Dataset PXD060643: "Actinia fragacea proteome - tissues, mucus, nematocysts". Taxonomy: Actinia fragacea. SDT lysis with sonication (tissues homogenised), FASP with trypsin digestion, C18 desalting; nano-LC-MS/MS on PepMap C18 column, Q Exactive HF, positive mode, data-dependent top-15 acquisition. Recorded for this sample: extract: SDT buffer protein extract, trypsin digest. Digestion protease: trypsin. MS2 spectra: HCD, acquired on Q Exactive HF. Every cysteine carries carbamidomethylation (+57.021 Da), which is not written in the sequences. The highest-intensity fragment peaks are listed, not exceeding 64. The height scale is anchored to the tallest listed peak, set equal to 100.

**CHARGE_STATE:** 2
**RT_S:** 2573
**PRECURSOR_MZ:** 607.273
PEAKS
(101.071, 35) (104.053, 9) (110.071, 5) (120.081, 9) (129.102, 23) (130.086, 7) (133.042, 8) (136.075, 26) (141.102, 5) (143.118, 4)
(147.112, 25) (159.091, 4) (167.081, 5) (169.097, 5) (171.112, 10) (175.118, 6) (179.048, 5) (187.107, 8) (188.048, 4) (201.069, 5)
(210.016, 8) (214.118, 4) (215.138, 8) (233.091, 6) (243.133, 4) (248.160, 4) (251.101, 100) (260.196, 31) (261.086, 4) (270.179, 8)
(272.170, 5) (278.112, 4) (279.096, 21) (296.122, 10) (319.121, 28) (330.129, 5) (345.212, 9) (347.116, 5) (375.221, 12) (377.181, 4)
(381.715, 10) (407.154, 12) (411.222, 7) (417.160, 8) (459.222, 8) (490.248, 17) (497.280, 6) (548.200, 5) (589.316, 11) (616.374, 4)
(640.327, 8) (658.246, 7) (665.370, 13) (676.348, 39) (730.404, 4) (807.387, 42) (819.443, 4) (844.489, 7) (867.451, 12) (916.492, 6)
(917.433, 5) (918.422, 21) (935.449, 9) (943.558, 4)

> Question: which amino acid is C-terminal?
K, that is, lysine.

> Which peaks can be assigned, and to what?
m/z 147.112: y1 +K
m/z 260.196: y2 +L
m/z 375.221: y3 +D
m/z 490.248: y4 +D
m/z 589.316: y5 +V
m/z 676.348: y6 +S
m/z 807.387: y7 +M
m/z 935.449: y8 +Q
m/z 279.096: b2 +DY
m/z 407.154: b3 +Q
m/z 129.102: y1-H2O
m/z 130.086: y1-NH3
m/z 917.433: y8-H2O
m/z 918.422: y8-NH3
m/z 459.222: y8-H2O^2
m/z 261.086: b2-H2O
m/z 251.101: a2
m/z 169.097: SV-H2O internal
m/z 187.107: SV internal
m/z 330.129: VDD internal
m/z 417.160: SVDD internal
m/z 101.071: immonium Q
m/z 104.053: immonium M
m/z 136.075: immonium Y

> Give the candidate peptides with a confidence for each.
DYQMSVDDLK
Estimated probability: 0.99